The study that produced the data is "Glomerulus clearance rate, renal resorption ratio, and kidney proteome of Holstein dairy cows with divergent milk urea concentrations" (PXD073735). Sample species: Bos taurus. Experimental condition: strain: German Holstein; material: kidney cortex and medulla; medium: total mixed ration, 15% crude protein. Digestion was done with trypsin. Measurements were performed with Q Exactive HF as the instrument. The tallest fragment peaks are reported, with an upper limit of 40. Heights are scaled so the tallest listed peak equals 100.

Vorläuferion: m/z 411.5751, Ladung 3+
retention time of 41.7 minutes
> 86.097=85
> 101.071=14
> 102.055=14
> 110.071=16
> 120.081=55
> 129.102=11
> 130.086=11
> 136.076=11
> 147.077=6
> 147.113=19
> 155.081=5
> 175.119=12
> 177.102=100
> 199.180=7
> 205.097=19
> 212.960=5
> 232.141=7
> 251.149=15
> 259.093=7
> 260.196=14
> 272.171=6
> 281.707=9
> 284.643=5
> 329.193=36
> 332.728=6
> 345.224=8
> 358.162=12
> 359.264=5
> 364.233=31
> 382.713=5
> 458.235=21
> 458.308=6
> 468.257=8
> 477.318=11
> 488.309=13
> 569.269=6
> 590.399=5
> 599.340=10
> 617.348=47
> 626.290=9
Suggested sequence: ILHLLGQEGPR
Probability: 0.99
Modifications: none; Elemental formula: C55H93N17O15; Theoretical neutral mass: 1231.7037 Da; Error: -0.2 ppm; Bond coverage: 7 of 10; Source protein: Coatomer subunit gamma-1 (COPG1, P53620); Residues: 455-465; Species: Bos taurus
Peak annotations: 86.10 imm L/I, 329.19 y3+, 364.23 b3+, 458.24 y4+, 110.07 imm H, 101.07 imm Q, 102.06 imm E, 175.12 y1+, 477.32 b4+, 626.29 y6-NH3+, 199.18 a2+, 272.17 y2+, 569.27 y5-NH3+, 590.40 b5+, 284.64 y5-H2O++